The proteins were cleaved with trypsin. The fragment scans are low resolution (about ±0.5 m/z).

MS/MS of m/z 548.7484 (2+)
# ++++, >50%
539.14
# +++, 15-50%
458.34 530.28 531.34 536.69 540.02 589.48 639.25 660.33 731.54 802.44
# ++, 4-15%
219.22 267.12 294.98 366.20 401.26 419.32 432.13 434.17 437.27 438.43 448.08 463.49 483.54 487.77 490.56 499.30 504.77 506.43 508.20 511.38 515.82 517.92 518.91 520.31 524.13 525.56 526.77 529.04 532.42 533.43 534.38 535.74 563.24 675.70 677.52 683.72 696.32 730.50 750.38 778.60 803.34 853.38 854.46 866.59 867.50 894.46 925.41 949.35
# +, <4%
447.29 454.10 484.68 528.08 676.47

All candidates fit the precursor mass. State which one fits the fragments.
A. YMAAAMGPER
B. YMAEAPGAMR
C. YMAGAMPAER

A, namely YMAAAMGPER. b and y ions that find a matching peak: 12 for A, 7 for B and 5 for C.

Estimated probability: 99%
Ions assigned: 267.12 [a2], 294.98 [b2], 366.20 [b3], 401.26 [y3], 419.32 [b4-18], 437.27 [b4], 458.34 [y4], 508.20 [b5], 589.48 [y5], 639.25 [b6], 660.33 [y6], 696.32 [b7], 731.54 [y7], 802.44 [y8], 803.34 [y8 iso1]